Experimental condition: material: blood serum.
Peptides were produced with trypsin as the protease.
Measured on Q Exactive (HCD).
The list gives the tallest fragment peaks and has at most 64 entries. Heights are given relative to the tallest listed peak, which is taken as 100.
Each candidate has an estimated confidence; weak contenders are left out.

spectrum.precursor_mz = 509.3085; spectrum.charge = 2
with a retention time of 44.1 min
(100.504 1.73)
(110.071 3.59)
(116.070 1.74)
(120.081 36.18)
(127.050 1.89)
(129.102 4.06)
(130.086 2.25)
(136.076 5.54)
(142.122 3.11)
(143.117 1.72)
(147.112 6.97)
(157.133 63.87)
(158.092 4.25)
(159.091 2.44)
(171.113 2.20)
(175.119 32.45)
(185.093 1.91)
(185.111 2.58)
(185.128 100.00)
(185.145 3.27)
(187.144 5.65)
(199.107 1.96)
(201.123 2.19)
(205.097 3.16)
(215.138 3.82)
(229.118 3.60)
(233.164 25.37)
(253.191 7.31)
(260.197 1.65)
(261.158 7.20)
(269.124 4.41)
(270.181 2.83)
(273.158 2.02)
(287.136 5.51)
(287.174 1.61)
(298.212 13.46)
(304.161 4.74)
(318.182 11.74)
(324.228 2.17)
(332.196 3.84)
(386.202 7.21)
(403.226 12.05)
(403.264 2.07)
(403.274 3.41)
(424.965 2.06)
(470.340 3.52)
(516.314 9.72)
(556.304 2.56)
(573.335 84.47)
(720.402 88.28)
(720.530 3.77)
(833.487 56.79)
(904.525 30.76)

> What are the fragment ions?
{"y1 +R": 175.12, "y2 +E": 304.16, "y3 +V": 403.23, "y4 +I": 516.31, "y5 +G": 573.34, "y5++": 287.17, "y6 +F": 720.40, "y7 +L": 833.49, "y8 +A": 904.53, "b2 +IA": 185.13, "b3 +L": 298.21, "y1-NH3": 158.09, "y2-NH3": 287.14, "y3-NH3": 386.20, "y5-NH3": 556.30, "a2": 157.13, "int. GI-CO": 143.12, "int. GI": 171.11, "int. VE-CO": 201.12, "int. FG": 205.10, "int. VE": 229.12, "int. LF-CO": 233.16, "int. LF": 261.16, "int. GIV": 270.18, "int. LFG": 318.18, "int. ALF": 332.20, "immonium F": 120.08}

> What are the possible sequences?
1) IALFGIVER (very high)

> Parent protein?
Complement C1q-like protein 2 isoform X1 (LOC106599027, A0A1S3QZW3), residues 175 to 183 (other genes whose proteins hold it: 1).

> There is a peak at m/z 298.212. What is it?
m/z 298.212 corresponds to b3, i.e. the first 3 residues (IAL), charge 1+.